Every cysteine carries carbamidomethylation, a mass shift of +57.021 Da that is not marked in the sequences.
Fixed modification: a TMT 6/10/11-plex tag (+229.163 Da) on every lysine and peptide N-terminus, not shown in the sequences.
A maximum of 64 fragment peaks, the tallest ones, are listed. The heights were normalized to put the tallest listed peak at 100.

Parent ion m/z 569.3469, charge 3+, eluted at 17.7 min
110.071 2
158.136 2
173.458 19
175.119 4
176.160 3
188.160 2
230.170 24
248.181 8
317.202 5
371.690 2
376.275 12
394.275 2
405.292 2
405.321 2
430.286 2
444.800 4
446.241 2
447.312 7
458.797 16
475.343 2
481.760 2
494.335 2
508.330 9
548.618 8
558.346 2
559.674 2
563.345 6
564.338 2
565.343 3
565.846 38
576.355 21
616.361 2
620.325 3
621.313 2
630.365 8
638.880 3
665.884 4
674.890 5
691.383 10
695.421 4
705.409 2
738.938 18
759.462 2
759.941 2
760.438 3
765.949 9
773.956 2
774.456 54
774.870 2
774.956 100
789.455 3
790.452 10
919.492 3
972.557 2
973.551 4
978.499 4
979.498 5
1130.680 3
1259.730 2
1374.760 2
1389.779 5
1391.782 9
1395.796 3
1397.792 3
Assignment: SIKEVDEAK (secure)
Mods: only the fixed ones
Elemental formula: C67[13C]12H135N14[15N]3O23
Theoretical neutral mass: 1705.0230 Da
Precursor error: -2.4 ppm
Matched intensity: 38%
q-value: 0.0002
Protein's organism: Homo sapiens
Measured neutral mass: 1705.019 Da
Order taken from the database: none
Ions assigned:
m/z 565.846: b6(2+)
m/z 230.170: intact tag
m/z 576.355: y3
m/z 458.797: b4(2+)
m/z 376.275: y1
m/z 691.383: y4
m/z 790.452: y5
m/z 508.330: b5(2+)
m/z 630.365: b7(2+)
m/z 447.312: y2
m/z 563.345: p-H2O(3+)
m/z 317.202: b1
m/z 665.884: b8(2+)
m/z 695.421: y8(2+)
m/z 638.880: y7(2+)
m/z 1130.680: b6
m/z 919.492: y6
m/z 394.275: b3(2+)
m/z 430.286: b2
m/z 558.346: y3-H2O
m/z 1259.730: b7

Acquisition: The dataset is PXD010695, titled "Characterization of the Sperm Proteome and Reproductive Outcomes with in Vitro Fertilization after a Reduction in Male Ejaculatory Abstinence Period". organism=Homo sapiens. Recorded for this sample: material: sperm from semen; clinical group: normal. Digestion enzyme: trypsin. Spectra from Orbitrap Fusion, fragmentation method HCD.